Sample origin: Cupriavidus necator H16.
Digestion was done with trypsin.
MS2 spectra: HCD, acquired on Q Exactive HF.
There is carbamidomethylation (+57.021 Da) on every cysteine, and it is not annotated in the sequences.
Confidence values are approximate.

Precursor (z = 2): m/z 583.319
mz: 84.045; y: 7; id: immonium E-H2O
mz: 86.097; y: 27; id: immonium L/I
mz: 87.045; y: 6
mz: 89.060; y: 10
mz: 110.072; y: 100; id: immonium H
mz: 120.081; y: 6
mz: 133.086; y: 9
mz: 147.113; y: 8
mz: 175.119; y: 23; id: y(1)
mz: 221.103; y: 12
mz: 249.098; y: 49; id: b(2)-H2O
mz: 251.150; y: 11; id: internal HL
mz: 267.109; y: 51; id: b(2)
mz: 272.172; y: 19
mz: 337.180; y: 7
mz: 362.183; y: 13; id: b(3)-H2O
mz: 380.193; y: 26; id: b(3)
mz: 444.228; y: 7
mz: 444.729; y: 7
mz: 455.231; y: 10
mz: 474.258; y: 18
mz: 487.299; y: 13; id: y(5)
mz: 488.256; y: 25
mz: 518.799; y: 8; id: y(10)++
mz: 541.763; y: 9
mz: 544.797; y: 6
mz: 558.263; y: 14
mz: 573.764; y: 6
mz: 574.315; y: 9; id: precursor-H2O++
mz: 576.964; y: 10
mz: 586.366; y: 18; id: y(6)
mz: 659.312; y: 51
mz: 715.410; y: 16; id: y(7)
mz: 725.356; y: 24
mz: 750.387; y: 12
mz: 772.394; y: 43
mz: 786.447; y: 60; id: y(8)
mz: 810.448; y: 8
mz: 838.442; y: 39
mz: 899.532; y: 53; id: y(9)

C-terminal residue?
The residue is arginine (R).

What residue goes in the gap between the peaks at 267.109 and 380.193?
The gap amounts to 113.084; the matching residue is leucine or isoleucine (L/I) at residue mass 113.084.

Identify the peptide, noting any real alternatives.
EHLAEVAVAAR - 99%

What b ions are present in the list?
b2 and b3.

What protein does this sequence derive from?
Acetyl-CoA synthetase (H16_B0591, Q0K3N6), residues 166 to 176.

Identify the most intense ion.
The m/z 110.072 peak is immonium H, meaning the immonium ion of histidine.